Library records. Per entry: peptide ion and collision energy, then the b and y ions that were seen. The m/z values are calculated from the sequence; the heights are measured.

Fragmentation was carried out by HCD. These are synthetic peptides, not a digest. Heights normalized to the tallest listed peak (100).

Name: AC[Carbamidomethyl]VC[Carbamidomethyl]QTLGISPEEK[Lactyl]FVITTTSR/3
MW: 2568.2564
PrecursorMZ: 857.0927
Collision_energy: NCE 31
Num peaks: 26
175.119 24 y1
262.151 10 y2
331.143 4 b3
363.199 14 y3
464.246 41 y4
562.819 1 y9++
565.294 73 y5
627.340 1 y10++
678.378 100 y6
740.388 37 y12++
777.446 94 y7
783.904 17 y13++
823.382 7 b14++
840.446 3 y14++
924.515 79 y8
946.450 6 b16++
1003.470 6 b9
1040.052 2 y18++
1090.502 5 b10
1124.631 23 y9
1187.555 6 b11
1253.674 22 y10
1382.716 8 y11
1479.769 11 y12
1566.801 7 y13
1736.906 1 y15

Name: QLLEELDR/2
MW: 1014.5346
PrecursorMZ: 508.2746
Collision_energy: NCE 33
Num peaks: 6
175.119 71 y1
290.146 20 y2
403.230 62 y3
532.273 100 y4
774.399 71 y6
887.483 5 y7

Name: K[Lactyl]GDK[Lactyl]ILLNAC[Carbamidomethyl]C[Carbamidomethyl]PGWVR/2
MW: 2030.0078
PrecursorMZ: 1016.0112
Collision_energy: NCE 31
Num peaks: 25
175.119 54 y1
258.145 20 b2
274.187 28 y2
373.172 74 b3
460.267 8 y3
517.288 14 y4
560.245 1 y9++
573.288 100 b4
614.341 94 y5
673.329 1 y11++
686.372 66 b5
709.344 4 b11++
774.372 1 y6
799.456 54 b6
887.442 3 y14++
912.540 17 b7
928.955 1 b15++
1005.439 1 y8
1026.583 7 b8
1097.620 6 b9
1119.482 80 y9
1257.651 2 b10
1345.650 2 y11
1757.835 1 b14
1773.877 3 y14

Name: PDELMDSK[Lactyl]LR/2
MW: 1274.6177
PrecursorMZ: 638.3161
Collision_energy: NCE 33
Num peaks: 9
175.119 100 y1
213.087 12 b2
342.130 6 b3
575.351 6 y4
690.378 4 y5
821.419 6 y6
934.503 4 y7
1063.545 5 y8
1178.572 6 y9

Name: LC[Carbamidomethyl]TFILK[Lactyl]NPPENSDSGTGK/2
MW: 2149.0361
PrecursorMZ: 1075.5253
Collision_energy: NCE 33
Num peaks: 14
147.113 9 y1
204.134 2 y2
305.182 2 y3
362.203 12 y4
449.235 9 y5
564.262 5 y6
651.294 6 y7
765.337 8 y8
894.380 3 y9
991.433 22 y10
1088.485 100 y11
1202.528 20 y12
1402.645 6 y13
1515.729 4 y14

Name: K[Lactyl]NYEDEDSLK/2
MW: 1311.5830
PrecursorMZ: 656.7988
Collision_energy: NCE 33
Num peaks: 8
147.113 100 y1
260.197 17 y2
315.166 58 b2
347.229 41 y3
591.298 23 y5
706.325 39 y6
835.368 25 y7
998.431 41 y8

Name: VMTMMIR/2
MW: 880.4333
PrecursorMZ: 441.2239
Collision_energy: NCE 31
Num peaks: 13
175.119 18 y1
231.116 12 b2
275.646 1 y4++
288.203 3 y2
326.169 1 y5++
332.164 2 b3
391.690 1 y6++
419.243 11 y3
463.204 1 b4
550.284 17 y4
594.245 1 b5
651.332 100 y5
782.372 22 y6

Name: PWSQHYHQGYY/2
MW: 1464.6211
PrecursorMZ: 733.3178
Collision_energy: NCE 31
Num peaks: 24
182.081 41 y1
284.139 100 b2
345.145 20 y2
371.171 29 b3
400.180 15 b6++
402.166 24 y3
468.709 26 b7++
499.230 33 b4
530.225 25 y4
532.738 16 b8++
548.236 30 y8++
561.249 42 b9++
591.752 27 y9++
636.289 25 b5
667.283 44 y5
684.791 38 y10++
799.352 18 b6
936.411 21 b7
967.406 38 y7
1095.464 6 y8
1121.491 19 b9
1182.496 47 y9
1284.554 2 b10
1368.576 10 y10

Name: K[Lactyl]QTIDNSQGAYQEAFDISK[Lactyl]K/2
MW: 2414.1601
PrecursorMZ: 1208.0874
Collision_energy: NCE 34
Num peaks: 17
147.113 12 y1
329.182 100 b2
347.229 42 y2
430.230 76 b3
434.261 73 y3
543.314 6 b4
547.345 38 y4
658.341 8 b5
662.372 37 y5
809.440 15 y6
880.477 19 y7
1009.520 15 y8
1137.579 9 y9
1300.642 12 y10
1371.679 7 y11
1428.701 20 y12
1643.791 6 y14

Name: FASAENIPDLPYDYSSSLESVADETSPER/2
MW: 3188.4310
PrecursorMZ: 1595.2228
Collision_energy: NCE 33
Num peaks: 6
589.294 49 y5
620.267 61 b6
718.337 100 y6
733.352 55 b7
904.401 71 y8
1756.787 60 y16

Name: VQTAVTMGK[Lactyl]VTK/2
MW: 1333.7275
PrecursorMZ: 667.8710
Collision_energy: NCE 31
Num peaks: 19
147.113 12 y1
228.134 100 b2
248.160 12 y2
329.182 24 b3
347.229 11 y3
400.219 15 b4
418.731 1 y7++
468.265 1 y8++
499.287 3 b5
547.345 6 y4
600.335 8 b6
604.366 36 y5
731.376 2 b7
735.407 21 y6
788.397 1 b8
836.455 82 y7
935.523 41 y8
1006.560 37 y9
1107.608 80 y10